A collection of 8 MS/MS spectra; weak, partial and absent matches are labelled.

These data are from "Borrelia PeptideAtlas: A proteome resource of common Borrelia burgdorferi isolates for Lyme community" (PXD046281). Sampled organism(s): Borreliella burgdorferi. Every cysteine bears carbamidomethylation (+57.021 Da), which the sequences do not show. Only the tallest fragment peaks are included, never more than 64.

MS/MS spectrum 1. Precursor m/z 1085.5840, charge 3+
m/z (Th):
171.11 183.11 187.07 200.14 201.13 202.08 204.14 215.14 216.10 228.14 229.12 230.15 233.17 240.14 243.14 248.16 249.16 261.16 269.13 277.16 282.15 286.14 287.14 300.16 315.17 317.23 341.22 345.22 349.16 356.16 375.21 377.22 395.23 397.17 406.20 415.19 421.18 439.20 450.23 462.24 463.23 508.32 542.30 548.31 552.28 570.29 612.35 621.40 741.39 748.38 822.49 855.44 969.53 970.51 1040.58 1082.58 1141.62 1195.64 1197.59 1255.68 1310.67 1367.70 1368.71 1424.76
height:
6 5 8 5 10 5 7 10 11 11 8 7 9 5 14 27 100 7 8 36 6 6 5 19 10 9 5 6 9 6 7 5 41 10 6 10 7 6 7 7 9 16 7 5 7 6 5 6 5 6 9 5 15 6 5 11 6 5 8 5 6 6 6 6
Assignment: not identified

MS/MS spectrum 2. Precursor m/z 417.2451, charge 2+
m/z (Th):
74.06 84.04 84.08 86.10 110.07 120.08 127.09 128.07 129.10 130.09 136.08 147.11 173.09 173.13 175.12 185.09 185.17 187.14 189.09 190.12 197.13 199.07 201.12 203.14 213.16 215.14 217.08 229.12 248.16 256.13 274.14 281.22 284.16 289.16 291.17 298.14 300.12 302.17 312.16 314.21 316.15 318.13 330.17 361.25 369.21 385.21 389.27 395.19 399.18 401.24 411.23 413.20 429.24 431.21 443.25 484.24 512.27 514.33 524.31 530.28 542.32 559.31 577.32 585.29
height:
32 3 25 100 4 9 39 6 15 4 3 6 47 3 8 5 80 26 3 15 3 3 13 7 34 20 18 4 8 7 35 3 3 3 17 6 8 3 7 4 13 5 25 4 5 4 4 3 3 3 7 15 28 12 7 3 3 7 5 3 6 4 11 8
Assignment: SLN[Deamidated]IIGSK with an M+1 precursor
Confidence: confident
Alternatives: none in contention
Modifications: deamidation on N3
Backbone bonds with an ion: 5 of 7
Fragment annotation: immonium K-NH3 = 84.08 | immonium L/I = 86.10 | y1-H2O = 129.10 | y1-NH3 = 130.09 | y1 = 147.11 | a2 = 173.13 | b2 = 201.12 | y3-NH3 = 274.14 | y3 = 291.17 | b3-H2O = 298.14 | b3 = 316.15 | a4 = 401.24 | b4-H2O = 411.23 | b4 = 429.24 | a5 = 514.33 | b5-H2O = 524.31 | b5 = 542.32

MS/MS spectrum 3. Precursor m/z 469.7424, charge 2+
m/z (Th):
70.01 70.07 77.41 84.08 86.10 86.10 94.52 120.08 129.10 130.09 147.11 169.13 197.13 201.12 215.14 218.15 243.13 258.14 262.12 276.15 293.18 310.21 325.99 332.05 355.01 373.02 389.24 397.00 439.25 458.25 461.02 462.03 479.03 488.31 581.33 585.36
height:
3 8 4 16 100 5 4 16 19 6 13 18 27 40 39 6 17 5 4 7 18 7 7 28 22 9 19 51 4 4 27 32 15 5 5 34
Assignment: LSAYN[Deamidated]IEK
Confidence: confident
Alternatives: none in contention
Modifications: deamidation on N5
Backbone bonds with an ion: 4 of 7
Fragment annotation: immonium K-NH3 = 84.08 | immonium L/I = 86.10 | y1-H2O = 129.10 | y1-NH3 = 130.09 | y1 = 147.11 | b2 = 201.12 | y2-H2O = 258.14 | y2 = 276.15 | y3 = 389.24

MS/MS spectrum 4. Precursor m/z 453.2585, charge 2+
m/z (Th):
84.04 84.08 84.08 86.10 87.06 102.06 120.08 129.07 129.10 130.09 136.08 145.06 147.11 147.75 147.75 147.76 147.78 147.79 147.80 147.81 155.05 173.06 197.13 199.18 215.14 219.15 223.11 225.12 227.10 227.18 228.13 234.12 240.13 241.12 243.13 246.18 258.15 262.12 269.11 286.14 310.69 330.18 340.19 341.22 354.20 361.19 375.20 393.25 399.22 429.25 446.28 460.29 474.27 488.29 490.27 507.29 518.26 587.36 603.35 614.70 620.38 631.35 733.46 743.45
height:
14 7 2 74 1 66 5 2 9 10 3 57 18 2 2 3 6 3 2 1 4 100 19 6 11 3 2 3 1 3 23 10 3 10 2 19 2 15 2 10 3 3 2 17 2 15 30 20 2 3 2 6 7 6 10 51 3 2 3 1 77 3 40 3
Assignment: [Acetyl]-EIINFVK with an M+1 precursor
Confidence: fairly confident
Alternatives: none in contention
Modifications: acetylation on the N-terminus
Backbone bonds with an ion: 6 of 6
Fragment annotation: immonium E-H2O = 84.04 | immonium K-NH3 = 84.08 | immonium L/I = 86.10 | immonium N = 87.06 | immonium E = 102.06 | immonium F = 120.08 | y1-H2O = 129.10 | y1-NH3 = 130.09 | y1 = 147.11 | y2 = 246.18 | y5 2+ = 310.69 | internal IIN = 341.22 | internal NFV = 361.19 | internal INF = 375.20 | y3 = 393.25 | internal INFV = 474.27 | internal IINF = 488.29 | y4-NH3 = 490.27 | y4 = 507.29 | y5-NH3 = 603.35 | y5 = 620.38 | y6 = 733.46

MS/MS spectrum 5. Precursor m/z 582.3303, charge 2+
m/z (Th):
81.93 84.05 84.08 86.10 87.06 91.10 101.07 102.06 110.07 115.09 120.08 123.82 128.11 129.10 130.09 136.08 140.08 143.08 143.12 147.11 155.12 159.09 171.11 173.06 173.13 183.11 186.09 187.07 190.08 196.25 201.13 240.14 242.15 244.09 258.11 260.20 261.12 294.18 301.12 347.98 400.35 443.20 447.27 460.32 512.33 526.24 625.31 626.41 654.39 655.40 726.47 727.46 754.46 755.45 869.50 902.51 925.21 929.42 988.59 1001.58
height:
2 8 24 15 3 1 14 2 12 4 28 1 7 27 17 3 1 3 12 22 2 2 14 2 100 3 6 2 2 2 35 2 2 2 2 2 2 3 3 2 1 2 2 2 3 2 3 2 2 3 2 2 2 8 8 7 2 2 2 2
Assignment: [Acetyl]-KIDISRFDK
Confidence: confident
Alternatives: none in contention
Modifications: acetylation on the N-terminus
Backbone bonds with an ion: 4 of 8
Fragment annotation: immonium K-NH3 = 84.08 | immonium L/I = 86.10 | immonium F = 120.08 | y1-H2O = 129.10 | y1-NH3 = 130.09 | a1 = 143.12 | y1 = 147.11 | b1 = 171.11 | a6 = 727.46 | b6 = 755.45 | b7 = 902.51

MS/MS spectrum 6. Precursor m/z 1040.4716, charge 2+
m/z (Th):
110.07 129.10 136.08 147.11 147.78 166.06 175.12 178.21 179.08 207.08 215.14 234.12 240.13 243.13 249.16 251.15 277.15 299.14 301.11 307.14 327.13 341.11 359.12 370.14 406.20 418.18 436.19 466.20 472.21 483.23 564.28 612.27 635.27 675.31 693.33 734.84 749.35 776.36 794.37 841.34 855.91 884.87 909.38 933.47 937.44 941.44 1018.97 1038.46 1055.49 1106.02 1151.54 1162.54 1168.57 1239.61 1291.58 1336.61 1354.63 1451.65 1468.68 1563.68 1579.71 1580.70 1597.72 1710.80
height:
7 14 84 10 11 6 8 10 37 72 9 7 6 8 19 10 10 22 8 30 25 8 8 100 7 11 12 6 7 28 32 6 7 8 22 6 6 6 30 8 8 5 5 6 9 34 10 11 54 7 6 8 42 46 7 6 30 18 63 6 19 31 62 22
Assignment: [Acetyl]-YYIENDALNFTEKECK with an M+1 precursor
Confidence: confident
Alternatives: none in contention
Modifications: acetylation on the N-terminus
Backbone bonds with an ion: 15 of 15
Fragment annotation: y1-H2O = 129.10 | immonium Y = 136.08 | y1 = 147.11 | internal IE-CO = 215.14 | internal IE = 243.13 | internal YI-CO = 249.16 | internal YI = 277.15 | internal NDA = 301.11 | y2 = 307.14 | internal END-H2O = 341.11 | internal END = 359.12 | internal YIE = 406.20 | y3-H2O = 418.18 | y3 = 436.19 | internal IEND = 472.21 | y4 = 564.28 | y5-H2O = 675.31 | y5 = 693.33 | y12 2+ = 734.84 | y6-H2O = 776.36 | y6 = 794.37 | y14 2+ = 855.91 | y15 2+ = 937.44 | y7 = 941.44 | y8-NH3 = 1038.46 | y8 = 1055.49 | y9-NH3 = 1151.54 | y9 = 1168.57 | y10 = 1239.61 | y11-H2O = 1336.61 | y11 = 1354.63 | y12-NH3 = 1451.65 | y12 = 1468.68 | y13-H2O = 1579.71 | y13-NH3 = 1580.70 | y13 = 1597.72 | y14 = 1710.80

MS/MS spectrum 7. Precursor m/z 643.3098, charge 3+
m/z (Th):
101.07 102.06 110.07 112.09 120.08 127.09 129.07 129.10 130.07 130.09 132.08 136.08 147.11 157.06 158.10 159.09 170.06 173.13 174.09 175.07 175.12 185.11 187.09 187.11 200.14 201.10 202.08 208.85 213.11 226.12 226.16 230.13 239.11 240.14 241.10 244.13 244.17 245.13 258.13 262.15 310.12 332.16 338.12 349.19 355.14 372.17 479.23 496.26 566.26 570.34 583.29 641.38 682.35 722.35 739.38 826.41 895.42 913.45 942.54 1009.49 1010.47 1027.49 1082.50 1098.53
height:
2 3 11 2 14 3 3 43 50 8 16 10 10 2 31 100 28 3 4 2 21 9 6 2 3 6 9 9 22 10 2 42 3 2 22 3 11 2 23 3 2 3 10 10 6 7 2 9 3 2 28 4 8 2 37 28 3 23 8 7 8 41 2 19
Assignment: not identified

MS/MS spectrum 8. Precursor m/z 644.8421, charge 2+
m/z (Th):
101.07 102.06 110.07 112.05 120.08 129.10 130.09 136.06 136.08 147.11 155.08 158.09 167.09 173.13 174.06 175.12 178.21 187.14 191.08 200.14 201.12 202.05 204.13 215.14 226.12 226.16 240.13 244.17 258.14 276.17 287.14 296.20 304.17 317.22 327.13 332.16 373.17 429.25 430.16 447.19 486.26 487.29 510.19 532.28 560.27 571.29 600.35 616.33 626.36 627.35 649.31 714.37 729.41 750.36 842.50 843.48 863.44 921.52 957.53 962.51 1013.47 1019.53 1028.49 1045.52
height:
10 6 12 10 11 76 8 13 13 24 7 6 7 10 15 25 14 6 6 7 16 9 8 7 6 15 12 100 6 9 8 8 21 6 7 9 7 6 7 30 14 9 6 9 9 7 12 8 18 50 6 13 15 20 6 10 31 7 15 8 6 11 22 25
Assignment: no confident match